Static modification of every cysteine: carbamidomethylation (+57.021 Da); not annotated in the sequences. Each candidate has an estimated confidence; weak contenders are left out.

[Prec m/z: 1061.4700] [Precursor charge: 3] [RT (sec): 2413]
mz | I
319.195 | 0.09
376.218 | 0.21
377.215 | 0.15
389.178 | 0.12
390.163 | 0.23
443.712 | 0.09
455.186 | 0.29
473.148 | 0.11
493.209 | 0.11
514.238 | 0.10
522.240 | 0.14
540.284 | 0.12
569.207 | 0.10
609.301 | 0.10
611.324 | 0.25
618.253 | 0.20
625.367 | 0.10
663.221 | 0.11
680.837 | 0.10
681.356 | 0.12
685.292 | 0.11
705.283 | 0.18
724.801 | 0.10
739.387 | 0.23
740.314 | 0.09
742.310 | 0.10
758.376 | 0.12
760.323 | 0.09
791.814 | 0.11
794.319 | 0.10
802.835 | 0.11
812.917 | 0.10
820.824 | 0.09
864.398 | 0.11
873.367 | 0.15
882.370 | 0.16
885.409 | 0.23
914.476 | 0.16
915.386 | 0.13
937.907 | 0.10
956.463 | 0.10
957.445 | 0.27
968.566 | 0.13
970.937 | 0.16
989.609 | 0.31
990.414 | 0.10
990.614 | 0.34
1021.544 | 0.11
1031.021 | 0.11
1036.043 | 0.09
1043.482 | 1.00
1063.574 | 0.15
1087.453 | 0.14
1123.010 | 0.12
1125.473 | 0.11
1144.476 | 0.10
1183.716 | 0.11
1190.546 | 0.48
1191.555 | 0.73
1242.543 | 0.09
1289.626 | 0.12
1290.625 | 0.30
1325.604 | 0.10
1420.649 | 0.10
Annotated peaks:
mz,ion
319.195,y3 +TAK
376.218,y4 +G
681.356,y7 +AAY
885.409,y9 +M(ox)G
956.463,y10 +A
1043.482,y11 +S
522.240,y11++
1190.546,y12 +F
1289.626,y13 +V
1420.649,y14 +M
970.937,y20++
455.186,b4
618.253,b5 +Y
705.283,b6 +S
1242.543,b11
1125.473,b10-H2O
390.163,int(PEY)
Candidates, best first: {"NNPEYSSFFGVM(ox)GASSAMVFSAM(ox)GAAYGTAK": "fairly confident", "NNPEYSSFFGVMGASSAM(ox)VFSAM(ox)GAAYGTAK": "doubtful"}
Modifications: oxidation on M12 and oxidation on M23
Chemical formula: C139H204N34O46S3
Calculated mass: 3181.3831 Da
Error: +1.6 ppm
Share of listed intensity explained: 36%
Bond coverage: 13 of 30
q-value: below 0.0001
Neutral mass: 3181.388 Da

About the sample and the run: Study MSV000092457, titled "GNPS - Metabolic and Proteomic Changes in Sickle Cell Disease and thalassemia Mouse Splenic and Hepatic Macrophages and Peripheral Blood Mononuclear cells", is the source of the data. Source organism: Mus musculus. The study asks how macrophage metabolism and proteome are reprogrammed in two mouse models of beta-globin disorders: Berkeley sickle cell mice (Berk-ss) and beta-thalassemia mice (Hbbth3/+). Both are compared with background C57BL6/J mice. Spleen macrophages, liver macrophages and peripheral blood mononuclear cells were profiled by metabolomics and proteomics. The sample: material: spleen macrophages; health: beta-thalassemia; genotype: Hbbth3/+ (heterozygous beta1/beta2 globin deletion). The digest was prepared with trypsin. The data come from timsTOF Pro 2.